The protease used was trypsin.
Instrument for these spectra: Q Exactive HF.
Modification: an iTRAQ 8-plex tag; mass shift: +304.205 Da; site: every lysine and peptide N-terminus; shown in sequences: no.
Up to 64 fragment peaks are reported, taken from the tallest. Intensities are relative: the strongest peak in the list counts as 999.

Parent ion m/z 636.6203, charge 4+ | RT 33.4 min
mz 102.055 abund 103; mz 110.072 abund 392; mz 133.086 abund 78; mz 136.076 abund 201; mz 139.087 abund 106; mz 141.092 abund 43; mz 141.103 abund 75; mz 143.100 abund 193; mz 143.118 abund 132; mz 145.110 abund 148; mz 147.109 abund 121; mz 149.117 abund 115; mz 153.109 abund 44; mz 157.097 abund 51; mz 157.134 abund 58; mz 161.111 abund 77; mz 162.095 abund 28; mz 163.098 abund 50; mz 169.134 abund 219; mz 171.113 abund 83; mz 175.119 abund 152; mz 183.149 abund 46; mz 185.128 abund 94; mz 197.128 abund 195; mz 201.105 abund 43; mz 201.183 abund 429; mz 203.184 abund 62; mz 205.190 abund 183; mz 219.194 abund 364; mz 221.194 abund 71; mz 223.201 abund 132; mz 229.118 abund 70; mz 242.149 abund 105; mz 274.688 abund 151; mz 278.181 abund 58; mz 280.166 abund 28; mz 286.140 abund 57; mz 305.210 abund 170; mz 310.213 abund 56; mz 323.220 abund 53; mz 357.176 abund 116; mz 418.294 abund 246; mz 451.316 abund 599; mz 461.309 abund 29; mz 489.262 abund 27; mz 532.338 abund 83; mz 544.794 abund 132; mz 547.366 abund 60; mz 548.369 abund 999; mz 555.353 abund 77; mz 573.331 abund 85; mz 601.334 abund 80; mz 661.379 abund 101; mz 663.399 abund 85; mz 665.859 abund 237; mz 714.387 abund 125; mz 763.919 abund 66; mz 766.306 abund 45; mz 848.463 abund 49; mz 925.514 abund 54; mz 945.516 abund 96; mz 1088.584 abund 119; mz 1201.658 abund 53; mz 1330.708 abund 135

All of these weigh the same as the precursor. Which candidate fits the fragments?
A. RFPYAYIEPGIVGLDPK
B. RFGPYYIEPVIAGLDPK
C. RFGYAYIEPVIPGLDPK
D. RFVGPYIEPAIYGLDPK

Answer: B

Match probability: 90%
Peak assignments:
  102.055 imm. E
  136.076 imm. Y
  242.149 int IAG
  274.688 y2++
  286.140 int GLD
  305.210 cleaved tag
  310.213 int PVI
  357.176 int AGLD
  451.316 y1
  461.309 b1
  544.794 b6++
  548.369 y2
  601.334 b7++
  663.399 y3
  665.859 b8++
  714.387 b9++
  763.919 b10++
  925.514 b5
  1088.584 b6
  1201.658 b7
  1330.708 b8